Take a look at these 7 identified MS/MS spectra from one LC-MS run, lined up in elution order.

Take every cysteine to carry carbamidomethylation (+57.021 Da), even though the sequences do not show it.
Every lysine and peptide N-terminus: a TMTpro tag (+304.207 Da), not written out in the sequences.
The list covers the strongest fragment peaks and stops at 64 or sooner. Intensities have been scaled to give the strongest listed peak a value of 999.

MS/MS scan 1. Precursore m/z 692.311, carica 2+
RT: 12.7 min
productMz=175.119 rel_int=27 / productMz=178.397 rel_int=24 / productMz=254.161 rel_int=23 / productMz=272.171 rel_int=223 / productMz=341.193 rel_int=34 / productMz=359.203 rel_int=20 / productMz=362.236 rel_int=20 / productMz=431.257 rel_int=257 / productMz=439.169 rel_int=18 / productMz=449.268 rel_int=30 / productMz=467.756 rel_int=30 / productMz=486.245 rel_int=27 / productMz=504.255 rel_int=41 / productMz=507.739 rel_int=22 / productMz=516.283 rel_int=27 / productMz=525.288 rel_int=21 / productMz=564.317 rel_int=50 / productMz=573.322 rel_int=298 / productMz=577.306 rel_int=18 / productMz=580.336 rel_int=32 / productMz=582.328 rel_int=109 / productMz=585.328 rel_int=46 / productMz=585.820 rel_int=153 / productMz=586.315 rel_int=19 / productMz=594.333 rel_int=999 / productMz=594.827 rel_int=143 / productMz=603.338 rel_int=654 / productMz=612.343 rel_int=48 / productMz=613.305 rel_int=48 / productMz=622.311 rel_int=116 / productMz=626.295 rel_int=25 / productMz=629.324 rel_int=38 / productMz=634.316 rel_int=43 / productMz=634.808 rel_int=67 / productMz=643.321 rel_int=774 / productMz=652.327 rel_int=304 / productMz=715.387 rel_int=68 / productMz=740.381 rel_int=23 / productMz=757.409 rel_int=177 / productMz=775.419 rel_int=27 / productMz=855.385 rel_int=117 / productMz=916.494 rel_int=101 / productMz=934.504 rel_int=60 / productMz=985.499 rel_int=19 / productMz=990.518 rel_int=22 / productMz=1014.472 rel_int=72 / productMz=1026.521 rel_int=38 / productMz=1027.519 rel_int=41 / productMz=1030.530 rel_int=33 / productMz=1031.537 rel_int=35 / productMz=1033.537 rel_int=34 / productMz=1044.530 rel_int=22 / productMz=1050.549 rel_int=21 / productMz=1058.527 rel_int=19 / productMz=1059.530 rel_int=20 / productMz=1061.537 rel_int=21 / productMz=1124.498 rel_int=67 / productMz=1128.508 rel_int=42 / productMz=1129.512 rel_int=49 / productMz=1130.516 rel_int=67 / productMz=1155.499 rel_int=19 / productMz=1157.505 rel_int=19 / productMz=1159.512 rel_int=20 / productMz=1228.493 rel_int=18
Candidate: GS(ph)PRYS(ph)PR
Match probability: 99%
Taxon: Homo sapiens | Residues the ladder does not order: P3-Y5
Ions assigned:
175.119: y1+
254.161: y2-H2O+
272.171: y2+
341.193: y3-H3PO4+
362.236: b1+
431.257: b2-H3PO4+
439.169: y3+
504.255: y4-H3PO4+
507.739: b6-H3PO4++
643.321: precursor-H3PO4++
757.409: y6-H3PO4+
855.385: y6+
1014.472: b6-H3PO4+

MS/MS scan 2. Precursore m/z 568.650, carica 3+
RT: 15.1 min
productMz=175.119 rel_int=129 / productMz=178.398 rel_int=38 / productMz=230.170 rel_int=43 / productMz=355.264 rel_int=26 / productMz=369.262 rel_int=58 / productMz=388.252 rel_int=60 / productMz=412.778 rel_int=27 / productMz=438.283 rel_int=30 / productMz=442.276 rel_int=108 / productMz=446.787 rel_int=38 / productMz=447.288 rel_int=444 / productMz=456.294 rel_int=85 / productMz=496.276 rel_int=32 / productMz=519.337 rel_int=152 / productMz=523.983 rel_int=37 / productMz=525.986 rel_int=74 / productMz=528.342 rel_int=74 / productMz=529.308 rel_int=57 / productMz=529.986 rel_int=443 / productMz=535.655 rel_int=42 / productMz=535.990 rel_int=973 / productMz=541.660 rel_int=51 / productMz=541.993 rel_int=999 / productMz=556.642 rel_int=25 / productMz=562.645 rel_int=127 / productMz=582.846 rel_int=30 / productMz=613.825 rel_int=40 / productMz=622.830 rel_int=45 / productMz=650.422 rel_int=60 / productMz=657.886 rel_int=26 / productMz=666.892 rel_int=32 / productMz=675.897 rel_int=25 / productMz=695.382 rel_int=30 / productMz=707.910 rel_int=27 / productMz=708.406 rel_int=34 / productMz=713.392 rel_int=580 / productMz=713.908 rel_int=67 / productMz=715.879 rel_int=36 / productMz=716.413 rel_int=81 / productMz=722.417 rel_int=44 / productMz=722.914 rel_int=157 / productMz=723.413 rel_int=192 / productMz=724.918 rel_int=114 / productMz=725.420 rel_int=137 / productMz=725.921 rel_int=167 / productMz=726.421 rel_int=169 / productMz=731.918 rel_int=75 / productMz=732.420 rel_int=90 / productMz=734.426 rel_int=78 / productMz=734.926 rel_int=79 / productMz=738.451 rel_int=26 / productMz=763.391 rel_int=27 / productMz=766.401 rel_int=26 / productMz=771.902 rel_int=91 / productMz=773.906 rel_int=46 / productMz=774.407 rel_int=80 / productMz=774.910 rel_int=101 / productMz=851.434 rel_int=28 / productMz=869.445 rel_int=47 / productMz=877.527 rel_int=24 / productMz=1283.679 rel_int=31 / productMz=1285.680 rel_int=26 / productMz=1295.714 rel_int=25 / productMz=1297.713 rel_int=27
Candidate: KSS(ph)PSSPAVR
Match probability: 98%
Taxon: Homo sapiens | Residues the ladder does not order: P4-S5, P7-A8
Ions assigned:
175.119: y1+
369.262: b1++
412.778: b2++
442.276: y4+
447.288: b3-H3PO4++
496.276: b3++
529.308: y5+
535.990: precursor-H3PO4+++
562.645: precursor-H2O+++
582.846: b6-H3PO4++
622.830: b6-H2O++
666.892: b8-H3PO4++
695.382: y7-H2O+
713.392: y7+
715.879: b8++
869.445: y9-H3PO4+

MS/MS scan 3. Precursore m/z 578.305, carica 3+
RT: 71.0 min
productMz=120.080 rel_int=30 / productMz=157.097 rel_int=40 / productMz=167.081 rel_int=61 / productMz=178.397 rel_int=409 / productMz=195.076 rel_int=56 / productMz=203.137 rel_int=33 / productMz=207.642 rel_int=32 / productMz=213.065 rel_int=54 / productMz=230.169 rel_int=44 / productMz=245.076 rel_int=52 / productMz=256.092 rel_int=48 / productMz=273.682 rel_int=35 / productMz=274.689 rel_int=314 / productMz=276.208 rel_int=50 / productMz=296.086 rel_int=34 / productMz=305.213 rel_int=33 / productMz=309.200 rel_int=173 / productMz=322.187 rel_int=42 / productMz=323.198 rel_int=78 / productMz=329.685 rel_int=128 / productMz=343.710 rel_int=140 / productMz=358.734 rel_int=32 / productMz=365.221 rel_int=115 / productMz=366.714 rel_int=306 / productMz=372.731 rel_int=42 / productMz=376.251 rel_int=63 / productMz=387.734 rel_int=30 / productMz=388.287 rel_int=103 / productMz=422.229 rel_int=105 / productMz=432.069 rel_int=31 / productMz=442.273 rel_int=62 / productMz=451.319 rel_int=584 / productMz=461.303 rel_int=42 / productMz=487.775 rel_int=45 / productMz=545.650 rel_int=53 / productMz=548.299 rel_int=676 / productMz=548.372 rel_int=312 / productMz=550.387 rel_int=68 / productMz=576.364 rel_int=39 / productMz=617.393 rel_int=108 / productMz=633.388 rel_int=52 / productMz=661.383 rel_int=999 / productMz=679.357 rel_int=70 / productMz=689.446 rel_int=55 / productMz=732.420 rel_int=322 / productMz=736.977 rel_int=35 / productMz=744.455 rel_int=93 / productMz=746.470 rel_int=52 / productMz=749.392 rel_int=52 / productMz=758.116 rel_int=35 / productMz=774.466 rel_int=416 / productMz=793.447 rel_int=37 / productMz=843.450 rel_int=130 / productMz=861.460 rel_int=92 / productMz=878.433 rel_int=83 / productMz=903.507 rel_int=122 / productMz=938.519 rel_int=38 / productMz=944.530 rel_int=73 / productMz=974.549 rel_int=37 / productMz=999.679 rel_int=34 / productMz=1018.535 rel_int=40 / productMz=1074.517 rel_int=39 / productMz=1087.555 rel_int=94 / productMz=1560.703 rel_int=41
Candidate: AGDLLEDS(ph)PK
Match probability: 99%
Taxon: Homo sapiens | Residues the ladder does not order: G2-D3
Ions assigned:
245.076: internal ED
274.689: y2++
305.213: cleaved tag
309.200: y3-H3PO4++
366.714: y4-H3PO4++
376.251: b1+
451.319: y1+
487.775: y6-H3PO4++
545.650: precursor-H3PO4+++
548.299: b3+
548.372: y2+
617.393: y3-H3PO4+
633.388: a4+
661.383: b4+
732.420: y4-H3PO4+
746.470: a5+
774.466: b5+
861.460: y5-H3PO4+
903.507: b6+
974.549: y6-H3PO4+
1018.535: b7+
1087.555: b8-H3PO4+

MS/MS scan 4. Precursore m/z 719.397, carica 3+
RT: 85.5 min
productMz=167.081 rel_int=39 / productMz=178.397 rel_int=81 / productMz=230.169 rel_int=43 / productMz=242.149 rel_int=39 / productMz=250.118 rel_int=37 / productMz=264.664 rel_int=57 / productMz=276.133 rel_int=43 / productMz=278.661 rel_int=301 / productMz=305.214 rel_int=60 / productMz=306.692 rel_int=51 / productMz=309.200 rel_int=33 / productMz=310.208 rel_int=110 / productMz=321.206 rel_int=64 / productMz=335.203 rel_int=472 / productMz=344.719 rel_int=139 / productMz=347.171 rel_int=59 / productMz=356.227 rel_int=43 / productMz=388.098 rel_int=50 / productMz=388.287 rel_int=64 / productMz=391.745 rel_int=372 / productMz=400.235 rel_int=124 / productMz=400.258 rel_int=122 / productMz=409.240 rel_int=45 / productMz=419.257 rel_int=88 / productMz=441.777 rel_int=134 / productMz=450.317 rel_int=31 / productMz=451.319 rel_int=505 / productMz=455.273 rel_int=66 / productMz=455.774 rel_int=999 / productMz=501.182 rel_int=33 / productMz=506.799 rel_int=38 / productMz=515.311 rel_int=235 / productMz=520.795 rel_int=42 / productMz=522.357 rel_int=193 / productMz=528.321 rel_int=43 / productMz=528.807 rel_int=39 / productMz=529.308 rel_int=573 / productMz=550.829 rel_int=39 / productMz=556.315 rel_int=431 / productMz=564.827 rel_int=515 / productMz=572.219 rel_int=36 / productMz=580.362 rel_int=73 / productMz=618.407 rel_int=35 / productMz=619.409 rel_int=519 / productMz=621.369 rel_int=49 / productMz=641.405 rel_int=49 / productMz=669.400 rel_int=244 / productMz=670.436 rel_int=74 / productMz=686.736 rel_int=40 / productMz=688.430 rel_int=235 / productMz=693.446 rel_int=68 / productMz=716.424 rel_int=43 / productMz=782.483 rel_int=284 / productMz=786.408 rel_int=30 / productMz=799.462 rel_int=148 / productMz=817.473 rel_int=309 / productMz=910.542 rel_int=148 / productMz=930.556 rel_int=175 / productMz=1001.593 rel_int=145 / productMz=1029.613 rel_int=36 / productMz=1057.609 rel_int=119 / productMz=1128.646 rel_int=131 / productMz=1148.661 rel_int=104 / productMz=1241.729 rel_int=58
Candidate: NHLLQFALES(ph)PAK
Match probability: 99%
Taxon: Homo sapiens | Residues the ladder does not order: none
Ions assigned:
242.149: internal LQ
276.133: internal QF
278.661: b2++
305.214: cleaved tag
310.208: y3++
335.203: b3++
344.719: y4-H3PO4++
347.171: internal QFA
391.745: b4++
409.240: y5-H3PO4++
419.257: b1+
451.319: y1+
455.774: b5++
520.795: b6-NH3++
522.357: y2+
528.321: a2+
529.308: b6++
556.315: b2+
564.827: b7++
619.409: y3+
621.369: b8++
641.405: a3+
669.400: b3+
686.736: precursor-H3PO4+++
688.430: y4-H3PO4+
782.483: b4+
786.408: y4+
817.473: y5-H3PO4+
910.542: b5+
930.556: y6-H3PO4+
1001.593: y7-H3PO4+
1029.613: a6+
1057.609: b6+
1128.646: b7+
1148.661: y8-H3PO4+
1241.729: b8+

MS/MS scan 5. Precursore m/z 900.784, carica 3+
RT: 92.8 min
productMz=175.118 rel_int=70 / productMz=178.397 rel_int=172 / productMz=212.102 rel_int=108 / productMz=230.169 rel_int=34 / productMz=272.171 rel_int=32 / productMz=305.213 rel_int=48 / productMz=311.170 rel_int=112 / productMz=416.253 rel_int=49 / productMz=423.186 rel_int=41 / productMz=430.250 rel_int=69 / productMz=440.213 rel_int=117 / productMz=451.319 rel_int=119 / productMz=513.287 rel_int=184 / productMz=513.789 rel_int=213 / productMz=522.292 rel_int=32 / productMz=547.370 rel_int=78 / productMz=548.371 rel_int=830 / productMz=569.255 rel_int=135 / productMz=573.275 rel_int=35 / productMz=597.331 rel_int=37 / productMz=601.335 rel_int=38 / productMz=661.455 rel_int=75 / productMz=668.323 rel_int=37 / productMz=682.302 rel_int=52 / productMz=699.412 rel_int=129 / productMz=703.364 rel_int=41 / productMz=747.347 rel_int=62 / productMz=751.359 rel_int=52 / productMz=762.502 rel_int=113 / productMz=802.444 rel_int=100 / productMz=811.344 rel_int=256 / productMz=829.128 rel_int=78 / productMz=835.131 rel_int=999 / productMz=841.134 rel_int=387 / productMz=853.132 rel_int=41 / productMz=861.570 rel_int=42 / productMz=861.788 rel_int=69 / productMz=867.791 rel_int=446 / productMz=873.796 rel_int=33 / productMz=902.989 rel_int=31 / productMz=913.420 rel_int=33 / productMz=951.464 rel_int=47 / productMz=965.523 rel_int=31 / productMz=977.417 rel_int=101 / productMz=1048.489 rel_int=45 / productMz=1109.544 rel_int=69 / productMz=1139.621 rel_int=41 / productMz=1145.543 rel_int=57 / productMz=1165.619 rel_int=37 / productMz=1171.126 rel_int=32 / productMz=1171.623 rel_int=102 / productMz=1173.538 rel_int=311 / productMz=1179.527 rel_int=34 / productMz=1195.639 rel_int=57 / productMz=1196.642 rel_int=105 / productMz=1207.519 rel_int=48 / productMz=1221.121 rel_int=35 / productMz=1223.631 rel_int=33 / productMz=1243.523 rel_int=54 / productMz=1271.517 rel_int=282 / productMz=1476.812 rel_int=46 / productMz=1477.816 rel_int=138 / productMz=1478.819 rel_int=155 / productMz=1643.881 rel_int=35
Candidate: DM(ox)DEPS(ph)PVPNVEEVTLPK
Match probability: 99%
Taxon: Homo sapiens | Residues the ladder does not order: D1-D3, P5-V8, P9-E13
Ions assigned:
305.213: cleaved tag
311.170: internal VPN
440.213: internal PNVE
451.319: y1+
548.371: y2+
569.255: internal PNVEE
661.455: y3+
668.323: internal PNVEEV
682.302: b3+
747.347: b4-CH4SO+
762.502: y4+
811.344: b4+
861.570: y5+
977.417: b6-H3PO4+
1173.538: b8-H3PO4+
1207.519: b8-CH4SO+
1243.523: a8+
1271.517: b8+

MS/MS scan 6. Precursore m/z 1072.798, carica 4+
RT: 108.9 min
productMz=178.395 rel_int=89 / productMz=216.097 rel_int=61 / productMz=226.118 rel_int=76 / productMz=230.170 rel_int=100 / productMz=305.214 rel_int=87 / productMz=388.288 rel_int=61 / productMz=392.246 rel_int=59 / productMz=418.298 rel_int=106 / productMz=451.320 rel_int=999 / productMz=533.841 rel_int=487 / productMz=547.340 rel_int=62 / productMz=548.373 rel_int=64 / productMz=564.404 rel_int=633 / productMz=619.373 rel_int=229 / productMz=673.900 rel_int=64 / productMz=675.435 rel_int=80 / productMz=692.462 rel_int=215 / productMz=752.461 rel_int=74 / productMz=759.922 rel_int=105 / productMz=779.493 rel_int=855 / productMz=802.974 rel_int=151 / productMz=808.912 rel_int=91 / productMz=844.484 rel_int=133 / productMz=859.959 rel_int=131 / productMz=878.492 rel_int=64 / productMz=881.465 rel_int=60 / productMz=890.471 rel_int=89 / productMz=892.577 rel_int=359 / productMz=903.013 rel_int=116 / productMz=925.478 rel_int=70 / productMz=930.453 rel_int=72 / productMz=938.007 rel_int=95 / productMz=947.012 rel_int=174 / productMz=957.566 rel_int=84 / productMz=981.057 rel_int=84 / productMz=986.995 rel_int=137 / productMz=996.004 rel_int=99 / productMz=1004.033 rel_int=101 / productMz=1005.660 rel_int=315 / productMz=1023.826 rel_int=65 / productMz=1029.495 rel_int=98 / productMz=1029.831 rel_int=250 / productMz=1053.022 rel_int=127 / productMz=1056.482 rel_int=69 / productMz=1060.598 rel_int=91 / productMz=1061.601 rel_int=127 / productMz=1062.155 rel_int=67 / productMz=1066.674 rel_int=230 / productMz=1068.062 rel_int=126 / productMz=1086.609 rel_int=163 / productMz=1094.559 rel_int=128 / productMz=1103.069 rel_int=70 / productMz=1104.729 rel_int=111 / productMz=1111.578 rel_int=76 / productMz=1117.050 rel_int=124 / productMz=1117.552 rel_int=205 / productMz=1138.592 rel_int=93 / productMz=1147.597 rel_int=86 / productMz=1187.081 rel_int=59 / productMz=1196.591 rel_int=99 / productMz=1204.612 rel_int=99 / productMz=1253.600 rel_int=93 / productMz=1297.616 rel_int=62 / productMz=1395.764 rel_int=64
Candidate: LESKPS(ph)NGDSSSINQSADSGGTDNFVLISQLK
Match probability: 98%
Taxon: Homo sapiens | Residues the ladder does not order: S3-K4, P5-D9, S10-I13, S16-D18, S19-F25
Ions assigned:
216.097: internal QS
305.214: cleaved tag
418.298: b1+
451.320: y1+
533.841: b4++
547.340: b2+
564.404: y2+
673.900: b7-H3PO4++
675.435: y3-NH3+
692.462: y3+
759.922: b9-H3PO4++
779.493: y4+
808.912: b9++
890.471: b12-H3PO4++
892.577: y5+
930.453: b12-H2O++
947.012: b13-H3PO4++
986.995: b13-H2O++
996.004: b13++
1004.033: b14-H3PO4++
1005.660: y6+
1053.022: b14++
1066.674: b4+
1068.062: b15-H3PO4++
1104.729: y7+
1111.578: b16-H3PO4++
1117.050: b15++
1117.552: b15++ isotope
1187.081: b17-H2O++
1204.612: b18-H3PO4++
1253.600: b18++

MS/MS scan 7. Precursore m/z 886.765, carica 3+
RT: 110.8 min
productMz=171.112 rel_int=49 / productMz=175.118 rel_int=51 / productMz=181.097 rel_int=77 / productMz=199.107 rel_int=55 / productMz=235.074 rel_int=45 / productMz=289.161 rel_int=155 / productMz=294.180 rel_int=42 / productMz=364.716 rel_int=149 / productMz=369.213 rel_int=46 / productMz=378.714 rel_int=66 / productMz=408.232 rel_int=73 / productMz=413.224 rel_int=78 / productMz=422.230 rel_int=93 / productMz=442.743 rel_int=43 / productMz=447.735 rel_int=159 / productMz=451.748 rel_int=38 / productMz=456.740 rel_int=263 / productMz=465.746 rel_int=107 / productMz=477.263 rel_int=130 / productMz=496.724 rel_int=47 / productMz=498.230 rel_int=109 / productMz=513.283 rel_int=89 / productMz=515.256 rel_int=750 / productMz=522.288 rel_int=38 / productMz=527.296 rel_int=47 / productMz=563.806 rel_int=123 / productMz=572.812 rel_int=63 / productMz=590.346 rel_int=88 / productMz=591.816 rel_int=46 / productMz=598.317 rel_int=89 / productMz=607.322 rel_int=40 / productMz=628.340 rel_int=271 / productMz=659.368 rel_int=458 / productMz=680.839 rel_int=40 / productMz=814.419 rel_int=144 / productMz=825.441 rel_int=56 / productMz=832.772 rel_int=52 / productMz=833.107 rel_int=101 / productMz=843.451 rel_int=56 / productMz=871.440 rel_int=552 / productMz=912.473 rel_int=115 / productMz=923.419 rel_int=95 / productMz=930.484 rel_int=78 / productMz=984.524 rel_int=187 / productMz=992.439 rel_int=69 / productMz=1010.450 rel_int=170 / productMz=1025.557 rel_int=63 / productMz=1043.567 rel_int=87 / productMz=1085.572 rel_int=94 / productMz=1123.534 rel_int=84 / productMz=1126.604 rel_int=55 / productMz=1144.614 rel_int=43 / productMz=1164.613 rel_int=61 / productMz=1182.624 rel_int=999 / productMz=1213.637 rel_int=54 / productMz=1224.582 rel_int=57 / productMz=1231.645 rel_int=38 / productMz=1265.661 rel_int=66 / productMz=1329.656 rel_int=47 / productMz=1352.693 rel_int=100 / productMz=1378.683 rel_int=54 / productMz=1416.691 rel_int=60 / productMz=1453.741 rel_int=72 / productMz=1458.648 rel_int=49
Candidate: GDLS(ph)PSSLTSM(ox)PTLGWLPENR
Match probability: 99%
Taxon: Homo sapiens | Residues the ladder does not order: G1-D2, S4-T9, P18-E19
Ions assigned:
171.112: internal LG
175.118: y1+
181.097: internal PT-H2O
199.107: internal PT
235.074: internal SM(ox)
289.161: y2+
369.213: internal PTLG
477.263: b2+
498.230: y4-NH3+
515.256: y4+
590.346: b3+
591.816: y10++
628.340: y5+
659.368: b4-H3PO4+
814.419: y6+
843.451: b6-H3PO4+
871.440: y7+
923.419: b6-H2O+
930.484: b7-H3PO4+
984.524: y8+
1010.450: b7-H2O+
1043.567: b8-H3PO4+
1085.572: y9+
1123.534: b8-H2O+
1144.614: b9-H3PO4+
1164.613: y10-H2O+
1182.624: y10+
1224.582: b9-H2O+
1231.645: b10-H3PO4+
1265.661: y11-CH4SO+
1329.656: y11+
1352.693: y12-CH4SO+
1378.683: b11-H3PO4+
1416.691: y12+
1453.741: y13-CH4SO+
1458.648: b11-H2O+

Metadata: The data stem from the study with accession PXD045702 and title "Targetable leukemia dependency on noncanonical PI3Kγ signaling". Origin (species): Homo sapiens. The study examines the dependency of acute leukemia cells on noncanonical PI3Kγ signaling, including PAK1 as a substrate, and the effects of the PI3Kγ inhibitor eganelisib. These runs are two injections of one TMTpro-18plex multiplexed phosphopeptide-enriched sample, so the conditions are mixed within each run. Experimental condition: extract: phosphopeptide enrichment (Fe-NTA). The proteins were cleaved with trypsin. Precursors were fragmented using HCD; instrument: Orbitrap Fusion Lumos.